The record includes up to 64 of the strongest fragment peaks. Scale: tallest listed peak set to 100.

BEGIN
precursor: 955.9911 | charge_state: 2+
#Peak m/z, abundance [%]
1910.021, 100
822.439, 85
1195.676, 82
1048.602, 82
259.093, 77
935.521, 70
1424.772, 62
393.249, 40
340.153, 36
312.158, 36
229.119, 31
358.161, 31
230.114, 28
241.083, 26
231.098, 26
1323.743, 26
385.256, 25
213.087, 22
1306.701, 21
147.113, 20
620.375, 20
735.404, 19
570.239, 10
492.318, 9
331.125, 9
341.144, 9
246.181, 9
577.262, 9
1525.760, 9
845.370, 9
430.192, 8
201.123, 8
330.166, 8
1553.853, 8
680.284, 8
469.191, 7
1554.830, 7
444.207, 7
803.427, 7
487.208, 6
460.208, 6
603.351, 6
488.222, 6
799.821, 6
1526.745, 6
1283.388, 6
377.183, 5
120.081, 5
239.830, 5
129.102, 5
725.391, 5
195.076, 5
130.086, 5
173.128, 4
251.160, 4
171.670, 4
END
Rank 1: EEVETQFLLSDQVFVK - 0.99
Modifications: none
Molecular formula: C87H135N19O29
Precursor mass error: +0.2 ppm
Backbone bonds with an ion: 14 of 15
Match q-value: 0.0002
Source protein: Prefoldin subunit 3 (LOC113497980, A0A7E5VZ63)
Protein's organism: Trichoplusia ni
Measured neutral mass: 1909.968 Da
Order not shown by the fragments: none
Interpreted peaks:
120.081	F immonium
129.102	y1-H2O
130.086	y1-NH3
147.113	y1
173.128	internal LS-CO
201.123	internal LS
229.119	internal EV
230.114	internal TQ
231.098	a2
241.083	b2-H2O
246.181	y2
259.093	b2
330.166	a3
331.125	internal SDQ
340.153	b3-H2O
358.161	b3
377.183	internal TQF
393.249	y3
430.192	internal SDQV
444.207	internal LSDQ
469.191	b4-H2O
487.208	b4
492.318	y4
570.239	b5-H2O
603.351	y5-NH3
620.375	y5
735.404	y6
822.439	y7
845.370	b7-H2O
935.521	y8
1048.602	y9
1195.676	y10
1306.701	y11-NH3
1323.743	y11
1424.772	y12

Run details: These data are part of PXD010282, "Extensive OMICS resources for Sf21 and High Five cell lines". Species in the dataset: Spodoptera frugiperda and Trichoplusia ni. Recorded for this sample: strain: High Five; material: cells; extract: tryptic peptides, high pH reversed-phase prefractionated; method: MaxQuant Andromeda peak list, HCD FTMS. The digestion used trypsin. Fragment peaks have been charge-reduced to 1+ wherever their charge could be determined.